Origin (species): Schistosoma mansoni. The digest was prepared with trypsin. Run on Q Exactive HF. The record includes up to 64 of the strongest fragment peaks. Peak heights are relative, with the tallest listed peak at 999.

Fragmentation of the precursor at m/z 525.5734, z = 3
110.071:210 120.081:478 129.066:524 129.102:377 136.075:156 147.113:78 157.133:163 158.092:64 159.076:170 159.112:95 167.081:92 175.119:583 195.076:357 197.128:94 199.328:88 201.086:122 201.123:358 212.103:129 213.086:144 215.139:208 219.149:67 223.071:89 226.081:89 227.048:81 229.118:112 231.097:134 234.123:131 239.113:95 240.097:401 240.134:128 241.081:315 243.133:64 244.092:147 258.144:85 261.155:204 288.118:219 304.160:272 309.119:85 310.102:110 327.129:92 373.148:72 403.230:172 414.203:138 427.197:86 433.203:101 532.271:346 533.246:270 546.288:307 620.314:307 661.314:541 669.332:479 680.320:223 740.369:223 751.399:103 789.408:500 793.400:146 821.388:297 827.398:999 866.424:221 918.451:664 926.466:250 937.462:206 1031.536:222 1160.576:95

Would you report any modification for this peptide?
The answer is no.

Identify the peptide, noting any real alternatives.
EEENFVSAHEIDR (firm)

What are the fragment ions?
110.071 = imm(H), 120.081 = imm(F), 158.092 = y1-NH3, 175.119 = y1, 231.097 = a2, 240.134 = int(VSA-H2O), 241.081 = b2-H2O, 258.144 = int(VSA), 403.230 = y3, 414.203 = y7^2+, 532.271 = y4, 669.332 = y5, 740.369 = y6, 827.398 = y7, 926.466 = y8
Looks chimeric with: EQSAEIEKDLEER/3 at m/z 525.92, with 304.160 = y2, 433.203 = y3, 546.288 = y4, 661.314 = y5, 789.408 = y6, 918.451 = y7, 1031.536 = y8, 1160.576 = y9